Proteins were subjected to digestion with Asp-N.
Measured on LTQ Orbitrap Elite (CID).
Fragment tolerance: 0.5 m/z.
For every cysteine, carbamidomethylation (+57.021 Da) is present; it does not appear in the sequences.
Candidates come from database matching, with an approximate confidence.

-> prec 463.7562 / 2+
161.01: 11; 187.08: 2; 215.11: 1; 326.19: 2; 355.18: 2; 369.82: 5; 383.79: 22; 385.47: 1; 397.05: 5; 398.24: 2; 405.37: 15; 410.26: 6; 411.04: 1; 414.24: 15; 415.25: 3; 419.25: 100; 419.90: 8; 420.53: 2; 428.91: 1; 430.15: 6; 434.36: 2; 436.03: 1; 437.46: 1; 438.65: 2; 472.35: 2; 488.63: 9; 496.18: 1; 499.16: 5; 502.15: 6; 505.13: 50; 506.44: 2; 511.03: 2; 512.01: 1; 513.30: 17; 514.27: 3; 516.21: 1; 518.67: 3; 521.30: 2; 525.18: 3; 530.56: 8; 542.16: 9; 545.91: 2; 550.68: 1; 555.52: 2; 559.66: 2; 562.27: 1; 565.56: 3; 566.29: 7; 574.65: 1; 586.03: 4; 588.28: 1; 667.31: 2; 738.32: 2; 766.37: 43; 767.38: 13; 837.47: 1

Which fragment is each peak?
161.01  y2+
414.24  y5+
542.16  y7+
513.30  b5+
766.37  b8+
383.79  b8++
419.25  b9++
415.25  y5+ M+1
514.27  b5+ M+1
767.38  b8+ M+1

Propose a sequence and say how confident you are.
DIRGAPGVAA
Confidence: 99%
Also possible: none in contention

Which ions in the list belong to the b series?
b5, b8 and b9.